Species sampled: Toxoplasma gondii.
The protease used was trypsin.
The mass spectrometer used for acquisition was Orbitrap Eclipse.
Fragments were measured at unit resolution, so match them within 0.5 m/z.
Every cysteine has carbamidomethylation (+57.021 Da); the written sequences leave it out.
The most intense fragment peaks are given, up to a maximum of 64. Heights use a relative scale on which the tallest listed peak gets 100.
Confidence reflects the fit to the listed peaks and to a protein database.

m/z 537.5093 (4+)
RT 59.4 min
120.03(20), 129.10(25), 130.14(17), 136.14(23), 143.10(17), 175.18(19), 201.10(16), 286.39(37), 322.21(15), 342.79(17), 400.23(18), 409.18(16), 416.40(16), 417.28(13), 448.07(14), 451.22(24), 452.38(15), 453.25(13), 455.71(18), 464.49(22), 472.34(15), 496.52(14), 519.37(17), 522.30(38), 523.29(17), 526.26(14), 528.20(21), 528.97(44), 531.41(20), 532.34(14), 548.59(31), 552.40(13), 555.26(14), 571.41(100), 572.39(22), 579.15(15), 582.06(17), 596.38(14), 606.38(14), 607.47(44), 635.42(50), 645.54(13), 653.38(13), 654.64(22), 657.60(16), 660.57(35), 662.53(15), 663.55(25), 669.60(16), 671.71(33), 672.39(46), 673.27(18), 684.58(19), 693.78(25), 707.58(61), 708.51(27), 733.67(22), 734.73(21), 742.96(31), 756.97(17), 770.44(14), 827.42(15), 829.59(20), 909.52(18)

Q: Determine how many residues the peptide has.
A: 17 amino acid residues.

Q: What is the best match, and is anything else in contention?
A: EREQFHEEQEAVLAEFR - confident

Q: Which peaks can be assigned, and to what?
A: F immonium (120.03), y1 (175.18), b2 (286.39), y2 (322.21), y3 (451.22), y4 (522.30), y4 iso1 (523.29), b4-17 (526.26), y10^2+ (596.38), b9^2+ (607.47), y5 (635.42), b10^2+ (671.71), b11^2+ (707.58), b12^2+ (756.97), b6 (827.42)

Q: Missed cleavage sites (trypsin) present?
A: Uncut after R2; total 1.

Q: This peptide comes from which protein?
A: Centrosome-associated protein CEP250L1 (CEP250L1, S8F3G6), residues 1518 to 1534.